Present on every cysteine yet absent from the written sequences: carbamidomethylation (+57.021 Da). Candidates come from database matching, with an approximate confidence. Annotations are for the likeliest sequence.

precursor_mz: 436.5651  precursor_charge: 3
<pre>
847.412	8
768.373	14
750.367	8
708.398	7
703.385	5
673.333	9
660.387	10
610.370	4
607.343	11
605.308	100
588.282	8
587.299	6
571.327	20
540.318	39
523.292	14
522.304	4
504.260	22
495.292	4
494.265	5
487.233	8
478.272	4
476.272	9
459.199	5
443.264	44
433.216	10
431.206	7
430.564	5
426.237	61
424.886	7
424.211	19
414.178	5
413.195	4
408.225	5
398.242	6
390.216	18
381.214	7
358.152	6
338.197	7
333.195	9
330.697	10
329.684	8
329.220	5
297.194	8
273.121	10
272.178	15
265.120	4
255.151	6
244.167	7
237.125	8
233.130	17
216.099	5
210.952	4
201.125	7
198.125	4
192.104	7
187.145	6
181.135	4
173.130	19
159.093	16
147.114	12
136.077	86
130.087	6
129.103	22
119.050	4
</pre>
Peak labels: 147.114: y1 +K | 333.195: y2 +W | 390.216: y3 +G | 504.260: y4 +N | 605.308: y5 +T | 768.373: y6 +Y | 433.216: y7^2 +P | 329.220: b3 +KTV | 443.264: b4 +N | 540.318: b5 +P | 703.385: b6 +Y | 129.103: y1-H2O | 130.087: y1-NH3 | 487.233: y4-NH3 | 587.299: y5-H2O | 588.282: y5-NH3 | 750.367: y6-H2O | 847.412: y7-H2O | 424.211: y7-H2O^2 | 426.237: b4-NH3 | 522.304: b5-H2O | 523.292: b5-NH3 | 430.564: parent-H2O^3 | 173.130: TV-CO internal | 201.125: TV internal | 216.099: TN internal | 237.125: YT-CO internal | 265.120: YT internal | 273.121: TNG internal | 358.152: NGW internal | 459.199: TNGW internal | 136.077: imm Y | 159.093: imm W
First choice: KTVNPYTNGWK
Posterior probability: 99%
Modified residues: none
Molecular formula: C60H90N16O17
Monoisotopic mass: 1306.6670 Da
Matched intensity: 73%
Protein match: RNA binding protein fox-1 homolog 1 (RBFOX1, Q9NWB1)
Taxon: Homo sapiens
Residues the ladder does not order: K1-V3

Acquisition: Sample species: Homo sapiens. Enzymatic digestion was performed using trypsin. Frag. method: HCD.